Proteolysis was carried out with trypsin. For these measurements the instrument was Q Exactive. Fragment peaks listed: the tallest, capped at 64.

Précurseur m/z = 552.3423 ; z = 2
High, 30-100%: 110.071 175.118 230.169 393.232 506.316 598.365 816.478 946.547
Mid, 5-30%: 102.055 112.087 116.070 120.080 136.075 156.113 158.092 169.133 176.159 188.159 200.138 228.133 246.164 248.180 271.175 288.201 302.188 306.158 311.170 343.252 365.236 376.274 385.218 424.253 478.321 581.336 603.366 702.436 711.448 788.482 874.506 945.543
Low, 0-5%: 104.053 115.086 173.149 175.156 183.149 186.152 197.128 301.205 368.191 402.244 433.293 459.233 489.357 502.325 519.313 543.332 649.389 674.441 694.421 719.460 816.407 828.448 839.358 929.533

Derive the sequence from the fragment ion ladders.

Precursor at m/z 552.3423 and 2+, hence neutral mass 1102.670 Da.

y-ion series, C-terminus onward, starting at 19.018 (water plus a proton):
y1 175.118: +156.100 = R
y2 288.201: +113.083 = L/I
y3 402.244: +114.043 = N
y5 598.365: +196.121 = a gap, perhaps P + V
y6 711.448: +113.083 = L/I
MH+ - last y ion: 392.23 = Y with the terminal +229.16

Starting from a proton (1.007), the b series reads from the N-terminus:
b1 393.232: +392.225 = Y with the terminal +229.16
b2 506.316: +113.084 = L/I
b3 603.366: +97.050 = P
b4 702.436: +99.070 = V
b5 816.478: +114.042 = N
Beyond the last b ion, up to the whole peptide (MH+, less water): 269.19 = a gap, perhaps L/I + R

It matches [TMT6plex]-YLPVNIR, which is 1102.670 Da by calculation. Telling L from I takes more than these masses.

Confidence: 0.99
Assignments: imm. R-NH3 112.087; imm. Y 136.075; y1-NH3+ 158.092; int(PV-CO) 169.133; y1+ 175.118; int(PV) 197.128; int(NI-CO) 200.138; int(NI) 228.133; intact tag 230.169; y2-NH3+ 271.175; y2+ 288.201; int(PVN) 311.170; a1+ 365.236; y3-NH3+ 385.218; b1+ 393.232; y3+ 402.244; int(LPVN) 424.253; a2+ 478.321; b2+ 506.316; prec-H2O++ 543.332; y5-NH3+ 581.336; y5+ 598.365; b3+ 603.366; a4+ 674.441; y6-NH3+ 694.421; b4+ 702.436; y6+ 711.448; a5+ 788.482; b5+ 816.478